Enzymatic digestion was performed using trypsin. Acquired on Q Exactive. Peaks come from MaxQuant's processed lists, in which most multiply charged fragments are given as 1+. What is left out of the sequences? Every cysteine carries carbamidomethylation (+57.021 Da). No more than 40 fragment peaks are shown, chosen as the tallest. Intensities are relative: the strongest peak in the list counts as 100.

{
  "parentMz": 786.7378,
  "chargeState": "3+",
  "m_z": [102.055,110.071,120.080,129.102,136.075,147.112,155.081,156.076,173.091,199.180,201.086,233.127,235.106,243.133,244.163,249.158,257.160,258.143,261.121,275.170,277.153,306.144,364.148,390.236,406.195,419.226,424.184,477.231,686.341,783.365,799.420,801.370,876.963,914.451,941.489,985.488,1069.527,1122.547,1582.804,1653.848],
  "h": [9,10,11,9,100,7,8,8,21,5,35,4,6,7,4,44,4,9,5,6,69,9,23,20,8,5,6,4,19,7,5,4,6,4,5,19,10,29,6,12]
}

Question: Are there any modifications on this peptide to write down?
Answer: No modification to report.

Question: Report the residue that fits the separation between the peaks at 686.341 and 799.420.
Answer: The two peaks differ by 113.079; this matches leucine or isoleucine (L/I), residue mass 113.084.

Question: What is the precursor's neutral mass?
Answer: Subtract 1.00728 from the m/z and multiply the result by 3: 2357.192 Da.

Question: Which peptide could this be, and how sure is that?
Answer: AEYLEVAYALIHGELPNAEQK
Match probability: 99%

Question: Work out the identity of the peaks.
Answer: 102.055 imm. E | 110.071 imm. H | 129.102 y1-H2O | 136.075 imm. Y | 147.112 y1 | 173.091 a2 | 201.086 b2 | 235.106 int(AY) | 243.133 int(LE) | 249.158 int(YL-CO) | 257.160 y2-H2O | 258.143 y2-NH3 | 275.170 y2 | 277.153 int(YL) | 306.144 int(AYA) | 364.148 b3 | 406.195 int(EYL) | 419.226 int(AYAL) | 477.231 b4 | 686.341 y6 | 799.420 y7 | 876.963 y16(2+) | 941.489 y17(2+) | 985.488 y9 | 1122.547 y10 | 1582.804 y14 | 1653.848 y15

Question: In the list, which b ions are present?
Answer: b2, b3 and b4.

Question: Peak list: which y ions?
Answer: y1, y2, y6, y7, y9, y10, y14, y15, y16 and y17.